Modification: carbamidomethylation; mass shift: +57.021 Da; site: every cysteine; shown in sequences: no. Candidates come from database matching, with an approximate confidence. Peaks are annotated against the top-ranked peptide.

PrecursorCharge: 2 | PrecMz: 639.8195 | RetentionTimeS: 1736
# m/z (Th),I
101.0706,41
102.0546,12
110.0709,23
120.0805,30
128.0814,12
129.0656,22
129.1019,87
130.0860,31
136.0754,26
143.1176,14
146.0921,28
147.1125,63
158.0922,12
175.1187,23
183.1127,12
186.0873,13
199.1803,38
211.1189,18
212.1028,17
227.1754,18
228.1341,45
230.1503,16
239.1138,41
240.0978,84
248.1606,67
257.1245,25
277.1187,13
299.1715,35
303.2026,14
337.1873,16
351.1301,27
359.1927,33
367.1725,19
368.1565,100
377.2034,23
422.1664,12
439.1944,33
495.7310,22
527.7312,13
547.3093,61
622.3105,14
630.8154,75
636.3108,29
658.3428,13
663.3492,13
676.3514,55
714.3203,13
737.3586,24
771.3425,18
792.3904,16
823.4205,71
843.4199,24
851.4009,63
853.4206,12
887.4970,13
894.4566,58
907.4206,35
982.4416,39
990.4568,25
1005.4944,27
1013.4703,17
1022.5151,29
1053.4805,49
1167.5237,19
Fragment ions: 147.1125: y1, 248.1606: y2, 377.2034: y3, 547.3093: y5, 676.3514: y6, 823.4205: y7, 894.4566: y8, 1022.5151: y9, 257.1245: b2, 129.1019: y1-H2O, 130.0860: y1-NH3, 230.1503: y2-H2O, 359.1927: y3-H2O, 658.3428: y6-H2O, 1005.4944: y9-NH3, 239.1138: b2-H2O, 240.0978: b2-NH3, 367.1725: b3-H2O, 368.1565: b3-NH3, 439.1944: b4-NH3, 714.3203: b6-H2O, 771.3425: b7-H2O, 1013.4703: b9-H2O, 101.0706: a1, 630.8154: precursor-H2O²⁺, 277.1187: int(FE), 102.0546: E immonium, 120.0805: F immonium
ID: QQQAFEGLETK
Estimated probability: 99%
Other contenders: none
PTMs: none; Mass error: -0.6 ppm; Matched intensity: 58%; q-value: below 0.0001; Precursor neutral mass: 1277.624 Da; Stretches of unproven order: G7-L8
Likely also present: LLM(+15.99)DENVM(+15.99)GVK (2+), giving 227.1754: b2, 303.2026: y3, 663.3492: y6, 792.3904: y7, 907.4206: y8

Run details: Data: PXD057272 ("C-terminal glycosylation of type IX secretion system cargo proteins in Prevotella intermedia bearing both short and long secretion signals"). Biological source: Prevotella intermedia ATCC 25611 = DSM 20706. Sample details: strain: ATCC 25611; medium: brain-heart infusion and tryptic soy broth with hemin, vitamin K and cysteine; time: 24 h growth. The proteins underwent trypsin digestion. These spectra were measured on Orbitrap Fusion Lumos.